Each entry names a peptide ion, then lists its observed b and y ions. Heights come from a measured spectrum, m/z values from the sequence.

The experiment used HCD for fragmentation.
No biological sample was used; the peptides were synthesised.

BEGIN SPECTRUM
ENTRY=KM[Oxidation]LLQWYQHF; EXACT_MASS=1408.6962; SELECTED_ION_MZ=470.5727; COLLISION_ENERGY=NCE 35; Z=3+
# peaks
* m/z=166.086; intensity=79; annotation=y1
* m/z=195.114; intensity=8; annotation=b3^2
* m/z=251.657; intensity=1; annotation=b4^2
* m/z=276.138; intensity=12; annotation=b2
* m/z=297.637; intensity=7; annotation=y4^2
* m/z=303.145; intensity=100; annotation=y2
* m/z=315.686; intensity=1; annotation=b5^2
* m/z=389.222; intensity=48; annotation=b3
* m/z=390.677; intensity=2; annotation=y5^2
* m/z=431.204; intensity=16; annotation=y3
* m/z=502.306; intensity=38; annotation=b4
* m/z=594.267; intensity=34; annotation=y4
* m/z=630.364; intensity=18; annotation=b5
* m/z=780.346; intensity=19; annotation=y5
* m/z=816.444; intensity=3; annotation=b6
END SPECTRUM

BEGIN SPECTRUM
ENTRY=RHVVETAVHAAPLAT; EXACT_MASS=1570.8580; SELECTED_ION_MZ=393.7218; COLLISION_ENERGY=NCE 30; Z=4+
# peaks
* m/z=120.066; intensity=51; annotation=y1
* m/z=147.587; intensity=4; annotation=b2^2
* m/z=191.103; intensity=7; annotation=y2
* m/z=197.121; intensity=4; annotation=b3^2
* m/z=246.656; intensity=6; annotation=b4^2
* m/z=294.167; intensity=24; annotation=b2
* m/z=343.858; intensity=22; annotation=b9^3
* m/z=361.701; intensity=6; annotation=b6^2
* m/z=367.537; intensity=27; annotation=b10^3
* m/z=391.216; intensity=27; annotation=b11^3
* m/z=393.236; intensity=100; annotation=b3
* m/z=397.219; intensity=7; annotation=b7^2
* m/z=446.754; intensity=4; annotation=b8^2
* m/z=492.304; intensity=3; annotation=b4
* m/z=515.283; intensity=62; annotation=b9^2
* m/z=550.802; intensity=75; annotation=b10^2
* m/z=586.320; intensity=100; annotation=b11^2
* m/z=621.347; intensity=3; annotation=b5
* m/z=634.847; intensity=5; annotation=b12^2
* m/z=691.389; intensity=3; annotation=b13^2
* m/z=722.394; intensity=2; annotation=b6
* m/z=793.432; intensity=10; annotation=b7
* m/z=892.500; intensity=24; annotation=b8
* m/z=1029.559; intensity=1; annotation=b9
END SPECTRUM

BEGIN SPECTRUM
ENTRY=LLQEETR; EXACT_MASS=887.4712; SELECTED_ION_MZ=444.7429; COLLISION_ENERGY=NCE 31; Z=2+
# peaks
* m/z=175.119; intensity=12; annotation=y1
* m/z=227.175; intensity=17; annotation=b2
* m/z=276.167; intensity=17; annotation=y2
* m/z=331.659; intensity=4; annotation=y5^2
* m/z=388.201; intensity=7; annotation=y6^2
* m/z=405.209; intensity=12; annotation=y3
* m/z=534.252; intensity=41; annotation=y4
* m/z=613.319; intensity=3; annotation=b5
* m/z=662.310; intensity=100; annotation=y5
* m/z=775.394; intensity=30; annotation=y6
END SPECTRUM

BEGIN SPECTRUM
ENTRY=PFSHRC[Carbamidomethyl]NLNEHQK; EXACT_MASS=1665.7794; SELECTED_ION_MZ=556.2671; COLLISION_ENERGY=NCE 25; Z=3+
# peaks
* m/z=147.113; intensity=5; annotation=y1
* m/z=245.128; intensity=8; annotation=b2
* m/z=450.201; intensity=6; annotation=b7^2
* m/z=469.219; intensity=5; annotation=b4
* m/z=599.791; intensity=8; annotation=y9^2
* m/z=628.285; intensity=6; annotation=b10^2
* m/z=668.320; intensity=20; annotation=y10^2
* m/z=696.815; intensity=21; annotation=b11^2
* m/z=711.836; intensity=100; annotation=y11^2
* m/z=760.844; intensity=13; annotation=b12^2
* m/z=785.371; intensity=48; annotation=y12^2
END SPECTRUM

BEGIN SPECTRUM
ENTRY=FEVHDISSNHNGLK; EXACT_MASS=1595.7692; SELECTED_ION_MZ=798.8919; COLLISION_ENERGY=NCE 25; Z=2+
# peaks
* m/z=277.118; intensity=10; annotation=b2
* m/z=317.218; intensity=12; annotation=y3
* m/z=485.259; intensity=15; annotation=y9^2
* m/z=513.246; intensity=16; annotation=b4
* m/z=611.302; intensity=100; annotation=y11^2
* m/z=628.273; intensity=31; annotation=b5
* m/z=660.836; intensity=71; annotation=y12^2
* m/z=669.297; intensity=16; annotation=b12^2
* m/z=682.363; intensity=11; annotation=y6
* m/z=725.358; intensity=9; annotation=y13^2
* m/z=725.839; intensity=29; annotation=b13^2
* m/z=741.357; intensity=29; annotation=b6
* m/z=769.395; intensity=10; annotation=y7
* m/z=828.389; intensity=13; annotation=b7
* m/z=856.427; intensity=50; annotation=y8
* m/z=969.511; intensity=23; annotation=y9
* m/z=1084.538; intensity=38; annotation=y10
* m/z=1221.597; intensity=15; annotation=y11
* m/z=1280.565; intensity=13; annotation=b11
END SPECTRUM

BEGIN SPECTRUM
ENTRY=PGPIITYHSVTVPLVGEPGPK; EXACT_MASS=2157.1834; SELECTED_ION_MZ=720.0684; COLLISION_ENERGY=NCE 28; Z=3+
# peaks
* m/z=147.113; intensity=7; annotation=y1
* m/z=155.081; intensity=11; annotation=b2
* m/z=244.166; intensity=5; annotation=y2
* m/z=365.218; intensity=6; annotation=b4
* m/z=398.240; intensity=18; annotation=y4
* m/z=440.240; intensity=5; annotation=b8^2
* m/z=447.258; intensity=62; annotation=y9^2
* m/z=478.302; intensity=5; annotation=b5
* m/z=483.756; intensity=12; annotation=b9^2
* m/z=496.792; intensity=6; annotation=y10^2
* m/z=533.290; intensity=13; annotation=b10^2
* m/z=547.316; intensity=4; annotation=y11^2
* m/z=583.814; intensity=33; annotation=b11^2
* m/z=584.304; intensity=27; annotation=y6
* m/z=633.348; intensity=17; annotation=b12^2
* m/z=681.874; intensity=3; annotation=b13^2
* m/z=683.372; intensity=22; annotation=y7
* m/z=742.413; intensity=3; annotation=b7
* m/z=796.456; intensity=10; annotation=y8
* m/z=879.472; intensity=4; annotation=b8
* m/z=893.509; intensity=100; annotation=y9
* m/z=897.493; intensity=5; annotation=y17^2
* m/z=992.578; intensity=7; annotation=y10
* m/z=1002.562; intensity=7; annotation=y19^2
* m/z=1031.073; intensity=11; annotation=y20^2
* m/z=1093.625; intensity=12; annotation=y11
* m/z=1166.620; intensity=4; annotation=b11
* m/z=1265.689; intensity=13; annotation=b12
* m/z=1279.726; intensity=4; annotation=y13
END SPECTRUM

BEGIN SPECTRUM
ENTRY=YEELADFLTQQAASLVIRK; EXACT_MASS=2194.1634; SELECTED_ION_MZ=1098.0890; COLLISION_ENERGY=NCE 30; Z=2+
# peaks
* m/z=147.113; intensity=21; annotation=y1
* m/z=293.113; intensity=71; annotation=b2
* m/z=303.214; intensity=24; annotation=y2
* m/z=416.298; intensity=25; annotation=y3
* m/z=422.156; intensity=88; annotation=b3
* m/z=515.366; intensity=18; annotation=y4
* m/z=535.240; intensity=28; annotation=b4
* m/z=606.277; intensity=18; annotation=b5
* m/z=628.450; intensity=15; annotation=y5
* m/z=715.482; intensity=33; annotation=y6
* m/z=721.304; intensity=33; annotation=b6
* m/z=786.520; intensity=33; annotation=y7
* m/z=795.454; intensity=20; annotation=y14^2
* m/z=830.973; intensity=16; annotation=y15^2
* m/z=857.557; intensity=30; annotation=y8
* m/z=868.372; intensity=17; annotation=b7
* m/z=887.515; intensity=26; annotation=y16^2
* m/z=952.036; intensity=15; annotation=y17^2
* m/z=981.456; intensity=19; annotation=b8
* m/z=985.615; intensity=52; annotation=y9
* m/z=1113.674; intensity=58; annotation=y10
* m/z=1214.722; intensity=100; annotation=y11
* m/z=1327.806; intensity=61; annotation=y12
* m/z=1474.874; intensity=35; annotation=y13
* m/z=1589.901; intensity=33; annotation=y14
* m/z=1660.938; intensity=25; annotation=y15
END SPECTRUM

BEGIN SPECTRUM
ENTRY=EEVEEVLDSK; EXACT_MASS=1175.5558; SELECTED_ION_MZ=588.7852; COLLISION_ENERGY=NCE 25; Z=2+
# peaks
* m/z=147.113; intensity=5; annotation=y1
* m/z=234.145; intensity=34; annotation=y2
* m/z=259.092; intensity=62; annotation=b2
* m/z=281.166; intensity=1; annotation=y5^2
* m/z=349.172; intensity=46; annotation=y3
* m/z=358.161; intensity=28; annotation=b3
* m/z=410.208; intensity=6; annotation=y7^2
* m/z=459.743; intensity=32; annotation=y8^2
* m/z=462.256; intensity=68; annotation=y4
* m/z=487.203; intensity=4; annotation=b4
* m/z=524.264; intensity=1; annotation=y9^2
* m/z=561.324; intensity=58; annotation=y5
* m/z=616.246; intensity=4; annotation=b5
* m/z=690.367; intensity=79; annotation=y6
* m/z=715.314; intensity=3; annotation=b6
* m/z=819.409; intensity=100; annotation=y7
* m/z=828.399; intensity=1; annotation=b7
* m/z=918.478; intensity=60; annotation=y8
* m/z=943.425; intensity=1; annotation=b8
* m/z=1030.458; intensity=1; annotation=b9
* m/z=1047.520; intensity=2; annotation=y9
END SPECTRUM

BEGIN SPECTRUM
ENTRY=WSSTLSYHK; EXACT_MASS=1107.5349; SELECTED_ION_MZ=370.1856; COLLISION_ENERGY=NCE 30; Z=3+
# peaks
* m/z=147.113; intensity=30; annotation=y1
* m/z=224.121; intensity=1; annotation=y3^2
* m/z=267.637; intensity=13; annotation=y4^2
* m/z=274.119; intensity=7; annotation=b2
* m/z=284.172; intensity=71; annotation=y2
* m/z=324.179; intensity=5; annotation=y5^2
* m/z=374.703; intensity=3; annotation=y6^2
* m/z=447.235; intensity=24; annotation=y3
* m/z=461.735; intensity=2; annotation=y8^2
* m/z=534.267; intensity=100; annotation=y4
* m/z=647.351; intensity=34; annotation=y5
* m/z=748.399; intensity=18; annotation=y6
* m/z=835.431; intensity=2; annotation=y7
END SPECTRUM